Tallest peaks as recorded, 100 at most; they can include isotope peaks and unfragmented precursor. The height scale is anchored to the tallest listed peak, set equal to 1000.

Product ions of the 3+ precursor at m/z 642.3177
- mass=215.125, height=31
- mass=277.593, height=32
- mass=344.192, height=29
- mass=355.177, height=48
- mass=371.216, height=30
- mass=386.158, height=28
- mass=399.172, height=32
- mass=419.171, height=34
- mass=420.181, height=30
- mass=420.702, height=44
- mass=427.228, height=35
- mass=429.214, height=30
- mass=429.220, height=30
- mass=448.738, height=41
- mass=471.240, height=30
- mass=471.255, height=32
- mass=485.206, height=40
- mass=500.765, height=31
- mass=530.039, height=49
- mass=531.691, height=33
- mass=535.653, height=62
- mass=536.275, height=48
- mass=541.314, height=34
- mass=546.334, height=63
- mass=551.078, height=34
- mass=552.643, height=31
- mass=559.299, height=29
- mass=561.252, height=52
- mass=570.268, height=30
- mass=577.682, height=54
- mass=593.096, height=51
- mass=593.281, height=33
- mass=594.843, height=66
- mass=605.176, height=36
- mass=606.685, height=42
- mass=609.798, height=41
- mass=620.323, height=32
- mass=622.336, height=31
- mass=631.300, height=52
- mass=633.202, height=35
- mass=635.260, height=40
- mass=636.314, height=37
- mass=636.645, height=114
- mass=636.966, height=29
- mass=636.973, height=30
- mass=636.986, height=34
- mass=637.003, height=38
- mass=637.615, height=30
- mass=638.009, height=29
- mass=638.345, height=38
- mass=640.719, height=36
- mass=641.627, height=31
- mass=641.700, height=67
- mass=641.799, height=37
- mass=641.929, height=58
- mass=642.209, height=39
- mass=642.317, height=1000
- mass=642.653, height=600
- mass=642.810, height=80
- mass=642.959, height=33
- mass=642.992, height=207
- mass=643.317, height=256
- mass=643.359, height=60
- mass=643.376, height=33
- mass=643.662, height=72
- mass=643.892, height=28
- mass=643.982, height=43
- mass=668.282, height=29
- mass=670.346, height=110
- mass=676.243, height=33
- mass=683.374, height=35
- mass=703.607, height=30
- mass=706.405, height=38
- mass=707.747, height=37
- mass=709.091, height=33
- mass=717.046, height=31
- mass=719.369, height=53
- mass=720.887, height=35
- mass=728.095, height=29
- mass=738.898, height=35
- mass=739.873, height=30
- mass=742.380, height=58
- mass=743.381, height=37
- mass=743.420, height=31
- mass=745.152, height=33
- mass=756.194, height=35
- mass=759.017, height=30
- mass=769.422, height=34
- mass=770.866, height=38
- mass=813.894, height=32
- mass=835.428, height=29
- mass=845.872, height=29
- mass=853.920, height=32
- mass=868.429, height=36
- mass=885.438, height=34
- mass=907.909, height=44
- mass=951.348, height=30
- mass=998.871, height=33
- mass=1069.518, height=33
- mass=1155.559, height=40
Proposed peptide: GDRLVEVNGENVEKETH (fairly confident, 90%)
PTMs: none
Intensity explained: 40%
Bonds covered: 6 of 16
Neutral mass: 1923.931 Da
What each peak is: 541.31: b5 | 636.31: p-H2O^3 | 636.65: p-NH3^3 | 636.97: p-NH3^3 M+1 | 642.32: p^3 | 642.65: p^3 M+1 | 642.99: p^3 M+2 | 670.35: b6 | 742.38: y6 | 743.38: y6 M+1 | 769.42: b7 | 868.43: y15-NH3^2 | 885.44: b16^2 | 1069.52: b10

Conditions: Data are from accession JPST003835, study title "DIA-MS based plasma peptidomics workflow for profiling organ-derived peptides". In terms of species, the sample is from Mus musculus. Sample details: material: liver; extract: endogenous peptide extract. No protease digestion was performed before the peptides were measured. Acquisition was done on timsTOF HT.